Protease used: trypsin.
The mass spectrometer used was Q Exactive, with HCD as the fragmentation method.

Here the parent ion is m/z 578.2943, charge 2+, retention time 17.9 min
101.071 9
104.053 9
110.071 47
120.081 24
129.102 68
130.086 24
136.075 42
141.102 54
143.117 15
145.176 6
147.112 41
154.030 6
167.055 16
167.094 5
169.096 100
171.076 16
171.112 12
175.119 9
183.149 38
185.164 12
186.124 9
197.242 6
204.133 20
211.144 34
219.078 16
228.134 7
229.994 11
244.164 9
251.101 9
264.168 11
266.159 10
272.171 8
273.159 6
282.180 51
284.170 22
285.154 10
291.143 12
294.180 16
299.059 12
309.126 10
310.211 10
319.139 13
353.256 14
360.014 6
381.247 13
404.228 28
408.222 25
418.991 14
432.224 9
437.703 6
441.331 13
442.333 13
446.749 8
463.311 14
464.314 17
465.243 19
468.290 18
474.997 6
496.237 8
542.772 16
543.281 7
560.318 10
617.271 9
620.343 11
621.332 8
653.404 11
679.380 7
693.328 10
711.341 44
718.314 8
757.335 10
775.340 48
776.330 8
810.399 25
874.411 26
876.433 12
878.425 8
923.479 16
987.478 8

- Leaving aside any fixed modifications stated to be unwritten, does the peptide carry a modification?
  Yes. To be listed: oxidation on M8.

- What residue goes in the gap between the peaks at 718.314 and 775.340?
  The gap is 57.026, which matches glycine (G), residue mass 57.021.

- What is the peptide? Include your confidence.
  APLVGTGM(+15.99)EHK
Probability: 99%
Alternatives: nothing close

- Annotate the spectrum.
  104.05 immonium M, 110.07 immonium H, 129.10 y1-H2O, 130.09 y1-NH3, 141.10 a2, 147.11 y1, 169.10 b2, 264.17 b3-H2O, 266.16 y2-H2O, 282.18 b3, 284.17 y2, 310.21 internal PLV, 381.25 b4, 437.70 y8(2+), 496.24 b10-H2O(2+), 542.77 y10(2+), 617.27 y5, 711.34 y7-CH4SO, 718.31 y6, 757.34 y7-H2O, 775.34 y7, 874.41 y8, 987.48 y9

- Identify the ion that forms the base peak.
  That's b2 at m/z 169.096, in other words the first 2 residues (AP), charge 1+.